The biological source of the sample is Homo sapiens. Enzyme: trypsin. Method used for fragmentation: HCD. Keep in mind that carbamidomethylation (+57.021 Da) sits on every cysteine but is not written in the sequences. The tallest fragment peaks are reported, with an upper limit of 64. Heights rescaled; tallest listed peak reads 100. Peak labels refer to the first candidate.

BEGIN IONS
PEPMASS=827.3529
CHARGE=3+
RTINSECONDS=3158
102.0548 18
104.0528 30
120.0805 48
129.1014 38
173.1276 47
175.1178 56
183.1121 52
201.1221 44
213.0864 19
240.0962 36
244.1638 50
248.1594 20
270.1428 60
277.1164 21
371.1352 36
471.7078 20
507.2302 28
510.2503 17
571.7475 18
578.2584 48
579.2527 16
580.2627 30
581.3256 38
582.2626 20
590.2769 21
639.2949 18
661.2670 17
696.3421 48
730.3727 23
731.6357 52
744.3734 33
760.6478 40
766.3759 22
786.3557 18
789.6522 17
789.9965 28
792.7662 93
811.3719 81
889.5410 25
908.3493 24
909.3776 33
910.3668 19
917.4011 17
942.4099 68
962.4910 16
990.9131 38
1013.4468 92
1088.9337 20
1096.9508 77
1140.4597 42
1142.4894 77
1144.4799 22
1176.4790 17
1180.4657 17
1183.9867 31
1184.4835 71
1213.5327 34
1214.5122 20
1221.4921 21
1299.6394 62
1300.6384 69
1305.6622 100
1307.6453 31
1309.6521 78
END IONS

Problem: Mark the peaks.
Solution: 175.12 y1; 581.33 y4; 696.34 y5; 811.37 y6; 942.41 y7; 471.71 y7++; 1013.45 y8; 507.23 y8++; 1142.49 y9; 571.75 y9++; 1213.53 y10; 909.38 y15++; 990.91 y16++; 1096.95 y18++; 731.64 y18+++; 1140.46 y19++; 760.65 y19+++; 1183.99 y20++; 789.65 y20+++; 201.12 b2; 183.11 b2-H2O; 270.14 b3-H2O; 661.27 b12-NH3++; 173.13 a2; 213.09 PD internal; 102.05 imm(E); 104.05 imm(M); 120.08 imm(F); 1184.48 y20++ isotope

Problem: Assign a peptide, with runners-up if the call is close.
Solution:
  ISSPDYKDCNSAEAMDDFMKR (prob. 99%)